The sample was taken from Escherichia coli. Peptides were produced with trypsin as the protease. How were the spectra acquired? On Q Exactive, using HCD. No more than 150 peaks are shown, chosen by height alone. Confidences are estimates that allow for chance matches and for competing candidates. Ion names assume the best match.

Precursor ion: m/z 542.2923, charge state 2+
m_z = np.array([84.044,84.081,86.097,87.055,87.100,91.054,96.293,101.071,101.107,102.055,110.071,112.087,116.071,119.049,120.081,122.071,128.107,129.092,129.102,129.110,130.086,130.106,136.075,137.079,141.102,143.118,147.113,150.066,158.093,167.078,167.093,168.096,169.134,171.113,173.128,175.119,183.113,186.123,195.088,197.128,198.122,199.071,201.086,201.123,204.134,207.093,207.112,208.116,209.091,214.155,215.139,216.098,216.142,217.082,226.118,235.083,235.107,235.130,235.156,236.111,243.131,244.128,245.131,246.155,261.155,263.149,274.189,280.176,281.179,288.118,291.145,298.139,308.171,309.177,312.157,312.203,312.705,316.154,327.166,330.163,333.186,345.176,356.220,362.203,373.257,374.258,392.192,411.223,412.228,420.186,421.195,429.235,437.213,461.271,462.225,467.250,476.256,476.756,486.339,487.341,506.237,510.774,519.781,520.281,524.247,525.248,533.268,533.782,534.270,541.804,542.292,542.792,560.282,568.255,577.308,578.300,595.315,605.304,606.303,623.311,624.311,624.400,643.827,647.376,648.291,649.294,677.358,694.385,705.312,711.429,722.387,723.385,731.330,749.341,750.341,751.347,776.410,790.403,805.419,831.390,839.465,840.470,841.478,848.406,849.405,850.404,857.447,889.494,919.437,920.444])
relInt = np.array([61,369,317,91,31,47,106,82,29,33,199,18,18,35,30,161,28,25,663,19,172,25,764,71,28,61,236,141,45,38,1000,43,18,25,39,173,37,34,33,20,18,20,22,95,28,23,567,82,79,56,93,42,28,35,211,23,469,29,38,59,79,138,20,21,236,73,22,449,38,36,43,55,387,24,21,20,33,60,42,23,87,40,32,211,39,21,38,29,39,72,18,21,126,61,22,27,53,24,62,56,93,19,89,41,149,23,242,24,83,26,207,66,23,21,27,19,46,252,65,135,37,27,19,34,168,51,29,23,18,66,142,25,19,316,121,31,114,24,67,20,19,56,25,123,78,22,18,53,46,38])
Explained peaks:
- y1 +K, 147.113
- y2 +N, 261.155
- y3 +T, 362.203
- y4 +V, 461.271
- y6 +SV, 647.376
- y7 +E, 776.410
- y8 +L, 889.494
- b1 +(cam)-H, 195.088
- b2 +L, 308.171
- b3 +E, 437.213
- b4 +S, 524.247
- b5 +V, 623.311
- b5^2+, 312.157
- b6 +V, 722.387
- y1-H2O, 129.102
- y1-NH3, 130.086
- y2-NH3, 244.128
- y3-NH3, 345.176
- b4-H2O, 506.237
- b5-H2O, 605.304
- b7-H2O, 805.419
- a1, 167.093
- a2, 280.176
- a5, 595.315
- a6, 694.385
- precursor-NH3^2+, 533.782
- precursor^2+, 542.292
- int. LES, 330.163
- int. LESV, 429.235
- imm(E-H2O), 84.044
- imm(K-NH3), 84.081
- imm(L/I), 86.097
- imm(N), 87.055
- imm(K), 101.107
- imm(E), 102.055
- imm(H), 110.071
- imm(L/I) iso1, 87.100
- y1-H2O iso1, 130.106
- a1 iso1, 168.096
- y2-NH3 iso1, 245.131
- a2 iso1, 281.179
- b2 iso1, 309.177
- b4 iso1, 525.248
- precursor^2+ iso1, 542.792
- b5-H2O iso1, 606.303
- b5 iso1, 624.311
- b6 iso1, 723.385
Proposed sequence: (cam)-HLESVVTNK
Chance of being right: 85%
Other candidates: H(cam)LESVVTNK [5%]
The site of the modification is ambiguous.
Monoisotopic mass: 1082.5720 Da; Precursor error: -1.8 ppm; Explained intensity: 48%; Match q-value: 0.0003; Taxon: Escherichia coli